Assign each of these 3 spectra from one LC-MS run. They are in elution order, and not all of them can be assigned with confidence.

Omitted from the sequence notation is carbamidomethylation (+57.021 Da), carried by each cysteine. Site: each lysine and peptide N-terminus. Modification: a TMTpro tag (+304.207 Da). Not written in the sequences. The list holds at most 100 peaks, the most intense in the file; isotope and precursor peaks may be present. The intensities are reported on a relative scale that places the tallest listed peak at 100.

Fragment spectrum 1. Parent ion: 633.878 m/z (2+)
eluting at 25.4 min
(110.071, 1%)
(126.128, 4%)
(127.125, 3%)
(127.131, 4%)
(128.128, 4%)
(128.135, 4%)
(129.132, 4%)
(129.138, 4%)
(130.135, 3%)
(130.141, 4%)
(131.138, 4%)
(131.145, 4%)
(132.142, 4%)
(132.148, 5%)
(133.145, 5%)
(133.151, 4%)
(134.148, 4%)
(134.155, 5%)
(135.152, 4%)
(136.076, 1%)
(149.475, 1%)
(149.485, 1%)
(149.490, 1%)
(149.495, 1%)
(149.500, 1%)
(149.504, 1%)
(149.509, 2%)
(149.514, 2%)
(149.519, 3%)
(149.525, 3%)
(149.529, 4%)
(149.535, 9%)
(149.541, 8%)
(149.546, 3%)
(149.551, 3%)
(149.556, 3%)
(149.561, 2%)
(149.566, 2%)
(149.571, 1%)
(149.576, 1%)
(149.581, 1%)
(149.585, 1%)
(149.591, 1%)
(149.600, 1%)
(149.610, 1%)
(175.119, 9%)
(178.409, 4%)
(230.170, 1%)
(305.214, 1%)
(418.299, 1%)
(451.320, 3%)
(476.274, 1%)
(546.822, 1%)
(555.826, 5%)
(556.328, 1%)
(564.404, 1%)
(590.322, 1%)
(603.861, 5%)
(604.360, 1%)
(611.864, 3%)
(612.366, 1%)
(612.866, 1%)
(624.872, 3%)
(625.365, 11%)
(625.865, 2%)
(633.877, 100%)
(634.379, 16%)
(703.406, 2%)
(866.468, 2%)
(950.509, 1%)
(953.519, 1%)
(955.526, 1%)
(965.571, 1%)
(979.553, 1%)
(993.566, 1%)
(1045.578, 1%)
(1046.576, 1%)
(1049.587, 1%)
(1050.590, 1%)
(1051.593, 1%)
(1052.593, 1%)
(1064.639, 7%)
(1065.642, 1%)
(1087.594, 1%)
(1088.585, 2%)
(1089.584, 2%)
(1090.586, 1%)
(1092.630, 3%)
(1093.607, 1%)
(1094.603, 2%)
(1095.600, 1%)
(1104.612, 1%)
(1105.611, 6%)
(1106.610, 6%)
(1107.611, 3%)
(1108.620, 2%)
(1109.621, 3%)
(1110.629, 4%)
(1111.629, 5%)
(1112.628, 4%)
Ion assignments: y1 +R = 175.119 | b2 +NG = 476.274 | b3 +N = 590.322 | b4 +I = 703.406 | b5 +Y = 866.468 | b6 +I = 979.553 | b7 +L = 1092.630 | a7 = 1064.639 | precursor-H2O 2+ = 624.872 | precursor-NH3 2+ = 625.365 | precursor 2+ = 633.877 | Y immonium = 136.076 | cleaved tag = 305.214 | reporter = 126.128 | reporter = 127.125 | reporter = 127.131 | reporter = 128.128 | reporter = 128.135 | reporter = 129.132 | reporter = 129.138 | reporter = 130.135 | reporter = 130.141 | reporter = 131.138 | reporter = 131.145 | reporter = 132.142 | reporter = 132.148 | reporter = 133.145 | reporter = 133.151 | reporter = 134.148 | reporter = 134.155 | reporter = 135.152 | precursor-NH3 2+ isotope = 625.865 | precursor 2+ isotope = 634.379 | a7 isotope = 1065.642
Match: NGNIYILR [70%] / NGNIYLIR [15%]
I/L variants: identical fragment masses.
Precursor neutral mass: 1265.741 Da

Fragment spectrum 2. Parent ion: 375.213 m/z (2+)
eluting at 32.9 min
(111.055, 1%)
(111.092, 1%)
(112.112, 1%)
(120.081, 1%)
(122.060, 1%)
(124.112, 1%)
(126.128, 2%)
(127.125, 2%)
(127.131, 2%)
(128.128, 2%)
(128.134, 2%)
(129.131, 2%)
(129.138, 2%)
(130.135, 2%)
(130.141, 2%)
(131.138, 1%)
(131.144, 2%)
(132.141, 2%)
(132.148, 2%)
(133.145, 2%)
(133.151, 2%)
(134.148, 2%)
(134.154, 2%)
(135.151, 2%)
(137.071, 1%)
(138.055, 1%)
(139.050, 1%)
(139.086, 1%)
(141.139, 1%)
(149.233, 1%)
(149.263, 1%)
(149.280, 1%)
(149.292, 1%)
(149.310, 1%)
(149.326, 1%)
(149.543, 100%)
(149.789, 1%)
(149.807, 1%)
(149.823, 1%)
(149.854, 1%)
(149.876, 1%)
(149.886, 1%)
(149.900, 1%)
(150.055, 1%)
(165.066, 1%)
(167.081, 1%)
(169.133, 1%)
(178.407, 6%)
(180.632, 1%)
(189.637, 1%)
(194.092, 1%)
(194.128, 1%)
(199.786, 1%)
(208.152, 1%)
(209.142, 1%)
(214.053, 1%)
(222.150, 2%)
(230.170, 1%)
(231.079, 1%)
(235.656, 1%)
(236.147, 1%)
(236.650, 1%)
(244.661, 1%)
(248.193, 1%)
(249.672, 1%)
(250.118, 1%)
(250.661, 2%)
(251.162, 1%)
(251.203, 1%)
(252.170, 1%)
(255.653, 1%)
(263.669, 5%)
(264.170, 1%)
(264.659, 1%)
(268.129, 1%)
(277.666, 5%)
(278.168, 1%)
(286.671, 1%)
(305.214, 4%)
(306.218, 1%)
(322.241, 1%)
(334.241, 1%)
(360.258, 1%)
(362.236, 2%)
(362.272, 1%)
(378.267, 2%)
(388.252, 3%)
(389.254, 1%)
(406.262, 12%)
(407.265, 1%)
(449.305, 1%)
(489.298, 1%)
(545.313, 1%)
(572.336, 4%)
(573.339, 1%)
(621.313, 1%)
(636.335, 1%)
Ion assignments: none
Match: no reliable match
Precursor neutral mass: 748.411 Da

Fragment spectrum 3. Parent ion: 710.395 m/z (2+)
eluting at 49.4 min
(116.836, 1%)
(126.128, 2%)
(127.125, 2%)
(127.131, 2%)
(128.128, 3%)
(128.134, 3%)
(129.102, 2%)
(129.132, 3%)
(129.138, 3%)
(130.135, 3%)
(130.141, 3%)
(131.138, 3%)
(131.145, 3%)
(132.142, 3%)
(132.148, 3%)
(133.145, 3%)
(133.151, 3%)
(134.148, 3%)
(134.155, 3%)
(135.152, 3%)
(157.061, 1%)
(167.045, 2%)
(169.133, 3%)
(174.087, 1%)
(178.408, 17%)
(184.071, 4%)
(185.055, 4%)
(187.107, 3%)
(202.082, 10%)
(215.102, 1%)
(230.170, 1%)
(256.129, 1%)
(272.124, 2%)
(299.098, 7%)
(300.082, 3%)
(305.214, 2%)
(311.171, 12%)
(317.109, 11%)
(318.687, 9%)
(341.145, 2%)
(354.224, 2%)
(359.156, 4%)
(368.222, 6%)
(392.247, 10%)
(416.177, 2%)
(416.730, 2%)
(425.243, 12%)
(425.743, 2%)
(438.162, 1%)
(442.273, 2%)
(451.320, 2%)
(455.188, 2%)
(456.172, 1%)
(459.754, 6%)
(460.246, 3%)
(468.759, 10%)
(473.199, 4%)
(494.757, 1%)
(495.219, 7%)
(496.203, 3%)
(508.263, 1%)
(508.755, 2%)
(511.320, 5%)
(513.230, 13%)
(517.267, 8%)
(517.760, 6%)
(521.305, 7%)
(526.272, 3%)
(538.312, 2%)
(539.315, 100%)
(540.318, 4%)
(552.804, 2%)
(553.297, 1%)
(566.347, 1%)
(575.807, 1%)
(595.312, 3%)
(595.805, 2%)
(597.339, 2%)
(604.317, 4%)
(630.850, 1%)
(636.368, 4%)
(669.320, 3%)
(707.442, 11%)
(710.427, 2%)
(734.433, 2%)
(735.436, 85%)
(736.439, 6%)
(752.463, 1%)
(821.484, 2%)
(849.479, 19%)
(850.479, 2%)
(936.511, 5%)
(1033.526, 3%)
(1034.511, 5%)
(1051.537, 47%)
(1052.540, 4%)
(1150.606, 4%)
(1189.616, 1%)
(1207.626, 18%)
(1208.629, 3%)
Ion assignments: none
Match: no peptide assigned
Precursor neutral mass: 1418.775 Da

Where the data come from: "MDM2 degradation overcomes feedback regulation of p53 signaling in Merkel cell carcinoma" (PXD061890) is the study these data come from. Sample from Homo sapiens. Digestion protease: trypsin. MS/MS on Orbitrap Fusion Lumos, fragmentation by HCD.